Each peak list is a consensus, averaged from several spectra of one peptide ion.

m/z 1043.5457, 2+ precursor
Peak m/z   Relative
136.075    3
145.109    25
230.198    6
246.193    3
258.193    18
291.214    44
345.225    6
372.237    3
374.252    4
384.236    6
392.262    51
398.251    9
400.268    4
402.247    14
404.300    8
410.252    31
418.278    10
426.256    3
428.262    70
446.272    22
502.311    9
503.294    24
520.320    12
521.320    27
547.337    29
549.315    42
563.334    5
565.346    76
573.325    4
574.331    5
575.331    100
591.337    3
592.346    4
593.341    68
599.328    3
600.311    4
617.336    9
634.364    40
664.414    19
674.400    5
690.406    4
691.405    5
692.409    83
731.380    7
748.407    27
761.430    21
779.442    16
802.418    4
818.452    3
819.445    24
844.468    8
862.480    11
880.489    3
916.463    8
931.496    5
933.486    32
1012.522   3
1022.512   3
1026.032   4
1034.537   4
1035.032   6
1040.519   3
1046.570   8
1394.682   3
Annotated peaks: y1 +K[iTRAQ4plex] = 291.214, y2 +T = 392.262, y3 +Q = 520.320, y4 +N = 634.364, y5 +N = 748.407, y6 +A = 819.445, y7 +N = 933.486, y8 +I = 1046.570, y11 +STC[Carbamidomethyl] = 1394.682, b1 +[iTRAQ4plex]-L = 258.193, b2 +S = 345.225, b3 +T = 446.272, b4 +F = 593.341, b5 +V = 692.409, b6 +S = 779.442, b7 +T = 880.489, b8 +C[Carbamidomethyl] = 1040.519, y2-H2O = 374.252, y3-H2O = 502.311, y3-NH3 = 503.294, y4-NH3 = 617.336, y5-NH3 = 731.380, y6-NH3 = 802.418, y7-NH3 = 916.463, b3-H2O = 428.262, b4-H2O = 575.331, b5-H2O = 674.400, b6-H2O = 761.430, b7-H2O = 862.480, b8-H2O = 1022.512, a1 = 230.198, a3 = 418.278, a4 = 565.346, a5 = 664.414, a8 = 1012.522, parent-H2O^2 = 1034.537, parent-NH3^2 = 1035.032, tag ion = 145.109
Candidate: [iTRAQ4plex]-LSTFVSTC[Carbamidomethyl]INANNQTK[iTRAQ4plex]
Estimated confidence: confident, 99%
Molecular formula: C83[13C]6H148N24[15N]2O29S; Calculated monoisotopic mass: 2085.0768 Da; Order not fixed by the main ion series: none

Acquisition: The origin of the sample is Plasmodium falciparum. MS/MS fragmentation: HCD.